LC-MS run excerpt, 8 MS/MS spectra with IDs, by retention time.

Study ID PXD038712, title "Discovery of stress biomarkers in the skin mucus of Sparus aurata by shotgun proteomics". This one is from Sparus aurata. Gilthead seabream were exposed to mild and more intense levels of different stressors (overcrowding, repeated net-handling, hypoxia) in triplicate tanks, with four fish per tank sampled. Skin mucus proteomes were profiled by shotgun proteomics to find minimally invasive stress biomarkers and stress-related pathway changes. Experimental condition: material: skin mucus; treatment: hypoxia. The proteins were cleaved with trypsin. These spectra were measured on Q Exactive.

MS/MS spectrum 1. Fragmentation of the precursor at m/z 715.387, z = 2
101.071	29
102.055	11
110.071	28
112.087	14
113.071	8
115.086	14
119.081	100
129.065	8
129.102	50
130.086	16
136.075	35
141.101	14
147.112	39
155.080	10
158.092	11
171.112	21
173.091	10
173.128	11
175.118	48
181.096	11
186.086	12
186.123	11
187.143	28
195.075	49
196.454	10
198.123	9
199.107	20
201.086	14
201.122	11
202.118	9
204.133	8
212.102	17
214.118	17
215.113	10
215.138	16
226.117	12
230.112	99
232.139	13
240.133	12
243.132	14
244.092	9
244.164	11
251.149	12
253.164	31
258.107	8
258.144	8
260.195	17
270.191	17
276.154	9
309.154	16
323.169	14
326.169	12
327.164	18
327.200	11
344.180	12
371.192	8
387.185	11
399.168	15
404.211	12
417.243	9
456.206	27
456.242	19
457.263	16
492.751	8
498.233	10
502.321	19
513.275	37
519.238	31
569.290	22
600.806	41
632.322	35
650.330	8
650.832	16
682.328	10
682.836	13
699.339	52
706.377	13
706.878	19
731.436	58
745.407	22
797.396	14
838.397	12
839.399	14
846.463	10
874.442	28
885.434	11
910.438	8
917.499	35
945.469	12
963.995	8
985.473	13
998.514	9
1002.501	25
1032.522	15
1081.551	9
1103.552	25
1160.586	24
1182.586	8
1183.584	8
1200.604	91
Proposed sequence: IRQDADSVITVGR (confidence 0.90)
Formula: C59H104N20O21; Theoretical neutral mass: 1428.7685 Da; Matched intensity: 25%; Order taken from the database: I1-R2, S7-V8, T10-V11
Interpreted peaks: 175.12 y1, 232.14 y2, 731.44 y7, 846.46 y8, 917.50 y9, 1032.52 y10, 1160.59 y11, 270.19 b2, 513.28 b4, 699.34 b6, 885.43 b8, 998.51 b9, 158.09 y1-NH3, 215.11 y2-NH3, 650.33 y12-NH3^2, 253.16 b2-NH3, 1081.55 b10-H2O, 706.38 precursor-H2O^2, 706.88 precursor-NH3^2, 240.13 TVG-H2O internal, 258.14 TVG internal, 101.07 imm Q, 112.09 imm R-NH3

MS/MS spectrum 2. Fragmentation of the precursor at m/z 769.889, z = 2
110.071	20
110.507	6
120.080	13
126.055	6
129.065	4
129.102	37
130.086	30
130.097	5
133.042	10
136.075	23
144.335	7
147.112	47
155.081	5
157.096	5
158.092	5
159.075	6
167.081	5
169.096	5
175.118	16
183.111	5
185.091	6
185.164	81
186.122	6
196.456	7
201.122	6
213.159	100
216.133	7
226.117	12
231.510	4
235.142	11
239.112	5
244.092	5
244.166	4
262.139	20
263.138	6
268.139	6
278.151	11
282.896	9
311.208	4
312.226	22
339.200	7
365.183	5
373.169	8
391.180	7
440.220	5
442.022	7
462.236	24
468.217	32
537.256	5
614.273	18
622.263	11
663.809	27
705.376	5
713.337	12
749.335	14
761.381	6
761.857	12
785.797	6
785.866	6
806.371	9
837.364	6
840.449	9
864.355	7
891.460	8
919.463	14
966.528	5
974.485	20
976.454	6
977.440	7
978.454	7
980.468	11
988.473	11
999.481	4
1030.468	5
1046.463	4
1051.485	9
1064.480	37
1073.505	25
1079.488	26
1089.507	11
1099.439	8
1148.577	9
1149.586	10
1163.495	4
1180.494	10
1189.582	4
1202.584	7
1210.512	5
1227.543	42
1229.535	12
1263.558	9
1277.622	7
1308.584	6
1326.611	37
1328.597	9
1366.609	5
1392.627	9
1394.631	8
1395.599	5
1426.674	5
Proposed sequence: IVVYSLDRSDEDK (confidence 0.99)
Formula: C66H107N17O25; Theoretical neutral mass: 1537.7624 Da; Matched intensity: 49%; Order taken from the database: L6-D7, R8-D10
Interpreted peaks: 147.11 y1, 262.14 y2, 391.18 y3, 749.34 y6, 977.44 y8, 1064.48 y9, 1227.54 y10, 614.27 y10^2, 1326.61 y11, 663.81 y11^2, 713.34 y12^2, 213.16 b2, 312.23 b3, 1277.62 b11, 129.10 y1-H2O, 130.09 y1-NH3, 373.17 y3-H2O, 1046.46 y9-H2O, 1210.51 y10-NH3, 185.16 a2, 183.11 SL-H2O internal, 201.12 SL internal, 235.14 VY-CO internal, 263.14 VY internal, 136.08 imm Y

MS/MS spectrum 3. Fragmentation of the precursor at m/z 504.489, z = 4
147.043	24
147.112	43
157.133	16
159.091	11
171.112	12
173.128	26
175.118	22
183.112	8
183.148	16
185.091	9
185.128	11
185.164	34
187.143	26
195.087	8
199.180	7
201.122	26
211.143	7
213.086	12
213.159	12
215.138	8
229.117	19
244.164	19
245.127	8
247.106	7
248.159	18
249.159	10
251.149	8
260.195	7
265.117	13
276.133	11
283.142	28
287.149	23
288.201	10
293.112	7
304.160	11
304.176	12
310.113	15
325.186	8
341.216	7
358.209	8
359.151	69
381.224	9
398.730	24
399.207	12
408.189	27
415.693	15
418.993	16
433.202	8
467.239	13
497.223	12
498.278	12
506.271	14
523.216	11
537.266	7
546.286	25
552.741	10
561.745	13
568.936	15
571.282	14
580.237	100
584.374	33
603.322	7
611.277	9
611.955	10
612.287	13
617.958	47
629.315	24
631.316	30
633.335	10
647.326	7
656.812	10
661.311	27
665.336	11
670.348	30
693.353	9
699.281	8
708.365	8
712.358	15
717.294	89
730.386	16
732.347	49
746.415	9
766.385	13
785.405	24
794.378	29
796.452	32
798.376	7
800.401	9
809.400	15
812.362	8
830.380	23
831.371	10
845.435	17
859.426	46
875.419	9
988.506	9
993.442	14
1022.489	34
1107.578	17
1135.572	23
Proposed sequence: YFRPTEVEYLHGDC[Carbamidomethyl]TK (confidence 0.99)
Formula: C90H131N23O28S; Theoretical neutral mass: 2013.9255 Da; Matched intensity: 37%; Order taken from the database: P4-T5
Interpreted peaks: 147.11 y1, 248.16 y2, 408.19 y3, 523.22 y4, 580.24 y5, 717.29 y6, 359.15 y6^2, 830.38 y7, 415.69 y7^2, 993.44 y8, 497.22 y8^2, 561.75 y9^2, 611.28 y10^2, 568.94 y14^3, 617.96 y15^3, 467.24 b3, 665.34 b5, 794.38 b6, 1022.49 b8, 699.28 y6-H2O, 812.36 y7-H2O, 552.74 y9-H2O^2, 647.33 b5-H2O, 283.14 a2, 766.39 a6, 310.11 HGD internal

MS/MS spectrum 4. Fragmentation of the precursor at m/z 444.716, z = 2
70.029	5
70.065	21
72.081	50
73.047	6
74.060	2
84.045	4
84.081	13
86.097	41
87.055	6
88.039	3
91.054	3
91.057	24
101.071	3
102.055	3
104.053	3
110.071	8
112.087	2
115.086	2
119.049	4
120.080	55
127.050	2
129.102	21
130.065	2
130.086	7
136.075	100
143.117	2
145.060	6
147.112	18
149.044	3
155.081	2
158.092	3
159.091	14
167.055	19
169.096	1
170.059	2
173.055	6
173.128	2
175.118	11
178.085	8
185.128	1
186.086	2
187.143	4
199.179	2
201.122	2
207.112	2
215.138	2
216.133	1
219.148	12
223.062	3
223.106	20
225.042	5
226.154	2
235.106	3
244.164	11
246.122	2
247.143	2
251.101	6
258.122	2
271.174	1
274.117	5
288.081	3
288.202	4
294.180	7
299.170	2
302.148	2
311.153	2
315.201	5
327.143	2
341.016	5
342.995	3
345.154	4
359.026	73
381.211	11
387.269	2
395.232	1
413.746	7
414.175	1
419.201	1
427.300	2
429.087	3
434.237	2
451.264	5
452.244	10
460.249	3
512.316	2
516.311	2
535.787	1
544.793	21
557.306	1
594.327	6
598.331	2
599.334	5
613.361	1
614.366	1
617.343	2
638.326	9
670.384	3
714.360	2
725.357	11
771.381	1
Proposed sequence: YSWASFK (confidence 0.99)
Formula: C44H57N9O11; Theoretical neutral mass: 887.4178 Da; Matched intensity: 39%; Order taken from the database: none
Interpreted peaks: 147.11 y1, 294.18 y2, 381.21 y3, 452.24 y4, 638.33 y5, 725.36 y6, 251.10 b2, 129.10 y1-H2O, 130.09 y1-NH3, 434.24 y4-H2O, 311.15 y5-NH3^2, 223.11 a2, 327.14 SWA-H2O internal, 345.15 SWA internal, 84.08 imm K-NH3, 120.08 imm F, 136.08 imm Y, 159.09 imm W

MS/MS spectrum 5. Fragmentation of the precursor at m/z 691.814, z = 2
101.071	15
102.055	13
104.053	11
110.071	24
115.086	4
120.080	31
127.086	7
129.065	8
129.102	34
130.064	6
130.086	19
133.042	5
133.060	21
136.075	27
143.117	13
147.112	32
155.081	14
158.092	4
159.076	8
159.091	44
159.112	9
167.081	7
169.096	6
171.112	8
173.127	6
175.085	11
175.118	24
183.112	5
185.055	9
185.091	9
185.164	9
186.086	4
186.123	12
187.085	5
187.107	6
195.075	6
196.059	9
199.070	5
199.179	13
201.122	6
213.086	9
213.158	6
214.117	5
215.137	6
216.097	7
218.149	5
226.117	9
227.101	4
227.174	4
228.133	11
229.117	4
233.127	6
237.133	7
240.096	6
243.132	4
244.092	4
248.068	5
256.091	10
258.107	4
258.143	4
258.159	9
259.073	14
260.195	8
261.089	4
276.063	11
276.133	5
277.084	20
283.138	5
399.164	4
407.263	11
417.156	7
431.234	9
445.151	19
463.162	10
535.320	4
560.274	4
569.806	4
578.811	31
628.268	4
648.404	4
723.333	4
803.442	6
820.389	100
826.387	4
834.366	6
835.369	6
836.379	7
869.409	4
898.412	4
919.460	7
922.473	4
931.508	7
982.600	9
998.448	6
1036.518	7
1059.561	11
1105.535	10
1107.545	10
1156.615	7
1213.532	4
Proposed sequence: DC[Carbamidomethyl]ANNC[Carbamidomethyl]LQFLK (confidence 0.90)
Formula: C57H91N17O19S2; Theoretical neutral mass: 1381.6119 Da; Matched intensity: 19%; Order taken from the database: D1-C2, N5-C6
Interpreted peaks: 147.11 y1, 260.20 y2, 407.26 y3, 535.32 y4, 648.40 y5, 922.47 y7, 1036.52 y8, 1107.55 y9, 276.06 b2, 129.10 y1-H2O, 130.09 y1-NH3, 248.07 a2, 101.07 imm Q, 120.08 imm F, 133.04 imm C(cam)
Likely interfering peptide: EM[Oxidation]WVPYEAGQR, charge 2, m/z 691.31; its peaks: 175.12 y1, 277.08 b2, 431.23 y4, 463.16 b3, 560.27 y5, 723.33 y6, 820.39 y7, 919.46 y8, 1105.54 y9

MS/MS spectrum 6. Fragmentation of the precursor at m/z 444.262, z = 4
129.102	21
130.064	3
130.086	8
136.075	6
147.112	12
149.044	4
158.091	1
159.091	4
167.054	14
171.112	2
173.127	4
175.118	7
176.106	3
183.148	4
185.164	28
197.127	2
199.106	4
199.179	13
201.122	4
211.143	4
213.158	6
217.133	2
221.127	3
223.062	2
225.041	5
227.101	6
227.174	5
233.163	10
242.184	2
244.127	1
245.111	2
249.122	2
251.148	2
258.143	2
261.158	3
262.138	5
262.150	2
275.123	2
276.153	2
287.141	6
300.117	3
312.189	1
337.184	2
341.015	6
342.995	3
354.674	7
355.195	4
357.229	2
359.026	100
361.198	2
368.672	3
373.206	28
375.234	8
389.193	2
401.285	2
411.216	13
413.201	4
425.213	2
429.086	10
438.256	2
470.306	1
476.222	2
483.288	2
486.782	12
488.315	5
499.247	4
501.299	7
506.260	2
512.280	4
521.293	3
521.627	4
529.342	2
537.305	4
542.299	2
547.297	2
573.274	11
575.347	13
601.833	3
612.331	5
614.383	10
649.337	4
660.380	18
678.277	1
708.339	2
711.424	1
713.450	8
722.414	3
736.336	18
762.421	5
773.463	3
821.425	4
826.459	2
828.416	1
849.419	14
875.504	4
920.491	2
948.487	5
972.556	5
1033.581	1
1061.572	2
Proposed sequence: IVPFRGDYLVLKPEK (confidence 0.99)
Formula: C85H136N20O21; Theoretical neutral mass: 1773.0189 Da; Matched intensity: 32%; Order taken from the database: I1-V2, P3-Y8
Interpreted peaks: 147.11 y1, 276.15 y2, 373.21 y3, 501.30 y4, 614.38 y5, 713.45 y6, 357.23 y6^2, 521.29 y13^3, 213.16 b2, 948.49 b8, 1061.57 b9, 129.10 y1-H2O, 130.09 y1-NH3, 258.14 y2-H2O, 355.20 y3-H2O, 483.29 y4-H2O, 185.16 a2, 920.49 a8, 1033.58 a9, 361.20 FRG internal, 476.22 FRGD internal, 573.27 PFRGD internal, 736.34 PFRGDY internal, 136.08 imm Y, 521.63 y13^3 M+1

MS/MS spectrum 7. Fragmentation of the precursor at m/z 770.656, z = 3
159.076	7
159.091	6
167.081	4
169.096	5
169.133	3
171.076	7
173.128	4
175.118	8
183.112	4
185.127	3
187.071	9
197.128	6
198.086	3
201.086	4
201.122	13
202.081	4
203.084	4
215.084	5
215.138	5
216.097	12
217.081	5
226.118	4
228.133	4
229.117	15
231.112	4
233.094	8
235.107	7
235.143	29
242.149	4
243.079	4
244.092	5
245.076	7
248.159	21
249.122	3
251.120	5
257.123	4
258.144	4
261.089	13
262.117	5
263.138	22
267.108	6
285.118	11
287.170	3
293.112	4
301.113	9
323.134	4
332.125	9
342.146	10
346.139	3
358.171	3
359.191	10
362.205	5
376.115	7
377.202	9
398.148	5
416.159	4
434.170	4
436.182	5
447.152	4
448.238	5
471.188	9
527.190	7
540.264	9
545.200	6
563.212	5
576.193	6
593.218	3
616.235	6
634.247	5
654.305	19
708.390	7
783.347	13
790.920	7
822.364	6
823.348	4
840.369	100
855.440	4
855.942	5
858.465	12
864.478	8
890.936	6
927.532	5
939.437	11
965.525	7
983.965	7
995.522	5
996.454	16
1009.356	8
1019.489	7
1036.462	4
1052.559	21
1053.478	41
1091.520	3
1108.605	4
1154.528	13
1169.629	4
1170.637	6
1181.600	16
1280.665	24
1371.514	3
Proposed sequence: GGSTMEAMEDFTGGVGENYETK (confidence 0.99)
Formula: C95H144N24O39S2; Theoretical neutral mass: 2308.9464 Da; Matched intensity: 44%; Order taken from the database: G1-S3, T4-M5, M8-D10, T21-K22
Interpreted peaks: 248.16 y2, 377.20 y3, 540.26 y4, 654.31 y5, 783.35 y6, 840.37 y7, 939.44 y8, 996.45 y9, 1053.48 y10, 1154.53 y11, 202.08 b3, 434.17 b5, 563.21 b6, 634.25 b7, 1009.36 b10, 1371.51 b14, 359.19 y3-H2O, 822.36 y7-H2O, 823.35 y7-NH3, 1036.46 y10-NH3, 285.12 b4-H2O, 416.16 b5-H2O, 545.20 b6-H2O, 616.24 b7-H2O, 198.09 TGG-H2O internal, 216.10 TGG internal, 301.11 GEN internal, 332.13 MEA internal, 376.12 MED internal, 447.15 AMED internal

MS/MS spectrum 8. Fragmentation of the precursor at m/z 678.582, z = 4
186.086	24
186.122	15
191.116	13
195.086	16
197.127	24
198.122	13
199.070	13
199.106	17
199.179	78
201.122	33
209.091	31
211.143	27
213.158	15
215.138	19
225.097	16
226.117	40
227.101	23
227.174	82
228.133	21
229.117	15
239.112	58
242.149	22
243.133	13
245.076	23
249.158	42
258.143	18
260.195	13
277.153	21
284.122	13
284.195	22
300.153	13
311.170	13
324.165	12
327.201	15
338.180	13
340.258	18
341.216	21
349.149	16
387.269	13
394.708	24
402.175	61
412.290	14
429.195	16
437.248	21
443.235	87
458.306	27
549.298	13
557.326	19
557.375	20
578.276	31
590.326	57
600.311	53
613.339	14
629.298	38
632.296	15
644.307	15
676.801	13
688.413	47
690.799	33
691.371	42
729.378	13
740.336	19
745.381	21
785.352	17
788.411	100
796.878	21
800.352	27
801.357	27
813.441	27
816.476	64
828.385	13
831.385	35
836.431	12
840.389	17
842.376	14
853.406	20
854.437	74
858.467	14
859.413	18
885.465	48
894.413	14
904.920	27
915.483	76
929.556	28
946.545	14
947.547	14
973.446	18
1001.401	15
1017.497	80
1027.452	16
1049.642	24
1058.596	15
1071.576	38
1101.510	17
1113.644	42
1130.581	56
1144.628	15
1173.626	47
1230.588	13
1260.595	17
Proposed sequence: THYPC[Carbamidomethyl]LVDAEGHVISFPPITNSEK (confidence 0.90)
Formula: C121H183N31O38S; Theoretical neutral mass: 2710.3061 Da; Matched intensity: 25%; Order taken from the database: T1-H2, P4-H12, P18-I19, T20-K24
Interpreted peaks: 578.28 y5, 788.41 y7, 394.71 y7^2, 885.47 y8, 443.24 y8^2, 239.11 b2, 402.18 b3, 690.80 b12^2, 740.34 b13^2, 796.88 b14^2, 840.39 b15^2, 258.14 y2-H2O, 854.44 y16-H2O^2, 853.41 b7-H2O, 831.39 b15-H2O^2, 904.92 b16-H2O^2, 437.25 HVIS internal